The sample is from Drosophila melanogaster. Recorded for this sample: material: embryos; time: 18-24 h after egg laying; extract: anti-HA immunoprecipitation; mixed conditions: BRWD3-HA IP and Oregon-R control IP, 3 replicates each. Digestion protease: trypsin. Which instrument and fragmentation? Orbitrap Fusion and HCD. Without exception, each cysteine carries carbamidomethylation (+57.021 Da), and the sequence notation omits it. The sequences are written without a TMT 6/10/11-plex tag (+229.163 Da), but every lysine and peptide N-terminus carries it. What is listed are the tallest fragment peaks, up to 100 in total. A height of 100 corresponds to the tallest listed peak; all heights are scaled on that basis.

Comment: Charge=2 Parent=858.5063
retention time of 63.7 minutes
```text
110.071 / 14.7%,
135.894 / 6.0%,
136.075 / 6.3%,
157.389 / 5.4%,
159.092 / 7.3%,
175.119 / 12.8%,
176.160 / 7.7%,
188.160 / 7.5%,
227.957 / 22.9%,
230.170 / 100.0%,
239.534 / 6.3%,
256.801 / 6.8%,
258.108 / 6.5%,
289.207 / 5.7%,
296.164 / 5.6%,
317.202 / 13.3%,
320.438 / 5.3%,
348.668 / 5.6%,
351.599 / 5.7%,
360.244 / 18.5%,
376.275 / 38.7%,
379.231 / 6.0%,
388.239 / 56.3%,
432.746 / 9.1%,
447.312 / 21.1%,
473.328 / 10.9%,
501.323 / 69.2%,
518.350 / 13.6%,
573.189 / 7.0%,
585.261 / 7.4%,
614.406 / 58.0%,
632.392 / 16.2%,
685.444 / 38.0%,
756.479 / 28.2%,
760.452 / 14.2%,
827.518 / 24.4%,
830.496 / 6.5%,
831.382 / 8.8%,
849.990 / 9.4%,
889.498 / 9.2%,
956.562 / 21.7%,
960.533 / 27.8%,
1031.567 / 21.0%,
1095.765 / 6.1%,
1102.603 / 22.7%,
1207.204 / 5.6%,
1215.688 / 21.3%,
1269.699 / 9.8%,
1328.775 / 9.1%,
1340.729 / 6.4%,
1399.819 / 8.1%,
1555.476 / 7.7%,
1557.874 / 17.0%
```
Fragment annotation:
376.28 → y1 +K
447.31 → y2 +A
518.35 → y3 +A
632.39 → y4 +N
760.45 → y5 +Q
889.50 → y6 +E
960.53 → y7 +A
1031.57 → y8 +A
1102.60 → y9 +A
1215.69 → y10 +L
1328.78 → y11 +I
1399.82 → y12 +A
317.20 → b1 +S
388.24 → b2 +A
501.32 → b3 +I
614.41 → b4 +L
685.44 → b5 +A
756.48 → b6 +A
827.52 → b7 +A
956.56 → b8 +E
1269.70 → b11 +QNA
1340.73 → b12 +A
289.21 → a1
360.24 → a2
473.33 → a3
849.99 → prec-NH3^2
258.11 → internal EQ
230.17 → whole tag
Best candidate: SAILAAAEQNAAK [very strong]
Formula: C69[13C]8H132N18[15N]2O23
Calculated monoisotopic mass: 1714.9983 Da
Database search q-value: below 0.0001
From protein: Guanylate kinase-associated protein mars (mars, Q7K3L1)
Species: Drosophila melanogaster
Observed mass: 1714.998 Da
Order taken from the database: none